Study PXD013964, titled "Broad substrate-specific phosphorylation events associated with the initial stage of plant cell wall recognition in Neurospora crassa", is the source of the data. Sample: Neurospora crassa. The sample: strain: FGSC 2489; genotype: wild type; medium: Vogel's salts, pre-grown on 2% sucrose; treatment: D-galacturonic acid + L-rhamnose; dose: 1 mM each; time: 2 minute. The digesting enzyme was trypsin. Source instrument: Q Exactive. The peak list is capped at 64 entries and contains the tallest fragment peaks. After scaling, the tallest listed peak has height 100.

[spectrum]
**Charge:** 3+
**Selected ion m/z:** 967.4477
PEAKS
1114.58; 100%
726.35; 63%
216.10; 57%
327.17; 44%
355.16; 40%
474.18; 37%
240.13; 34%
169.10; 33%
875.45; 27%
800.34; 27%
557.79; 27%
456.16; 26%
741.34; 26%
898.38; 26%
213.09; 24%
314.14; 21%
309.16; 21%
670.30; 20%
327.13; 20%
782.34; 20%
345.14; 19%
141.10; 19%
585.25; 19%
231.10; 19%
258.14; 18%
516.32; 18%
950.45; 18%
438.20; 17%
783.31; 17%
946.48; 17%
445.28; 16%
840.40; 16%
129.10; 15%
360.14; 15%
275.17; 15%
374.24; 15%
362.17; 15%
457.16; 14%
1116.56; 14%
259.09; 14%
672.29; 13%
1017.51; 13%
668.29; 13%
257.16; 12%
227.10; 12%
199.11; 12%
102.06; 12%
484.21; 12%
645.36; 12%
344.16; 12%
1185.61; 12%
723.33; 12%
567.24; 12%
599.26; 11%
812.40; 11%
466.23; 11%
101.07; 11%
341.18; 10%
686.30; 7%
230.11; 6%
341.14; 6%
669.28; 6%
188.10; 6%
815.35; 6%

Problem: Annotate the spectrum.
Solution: 275.17 is y2 +QK | 374.24 is y3 +V | 445.28 is y4 +A | 516.32 is y5 +A | 645.36 is y6 +E | 875.45 is y8 +TE | 946.48 is y9 +A | 1017.51 is y10 +A | 1114.58 is y11 +P | 557.79 is y11 2+ | 1185.61 is y12 +A | 216.10 is b2 +NT | 345.14 is b3 +E | 474.18 is b4 +E | 672.29 is b6 +PT | 800.34 is b7 +Q | 129.10 is y1-H2O | 257.16 is y2-H2O | 258.14 is y2-NH3 | 327.13 is b3-H2O | 457.16 is b4-NH3 | 782.34 is b7-H2O | 783.31 is b7-NH3 | 188.10 is a2 | 141.10 is int. AP-CO | 169.10 is int. AP | 199.11 is int. PT | 213.09 is int. TE-H2O | 227.10 is int. EP | 230.11 is int. TQ | 231.10 is int. TE | 240.13 is int. APA | 259.09 is int. EE | 309.16 is int. PTQ-H2O | 327.17 is int. PTQ | 341.18 is int. TAPA | 355.16 is int. QPE | 360.14 is int. TEE | 585.25 is int. PEQTE | 599.26 is int. PAATEE | 686.30 is int. PEQTET | 101.07 is imm Q | 102.06 is imm E

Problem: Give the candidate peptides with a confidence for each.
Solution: NTEEPTQPEQTETETAPAATEEAAVQK - 99%

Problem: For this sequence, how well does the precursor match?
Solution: The m/z calculates to 967.4475, so the error is +0.2 ppm.

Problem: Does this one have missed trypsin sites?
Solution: No missed cleavages.

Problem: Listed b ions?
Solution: b2, b3, b4, b6 and b7.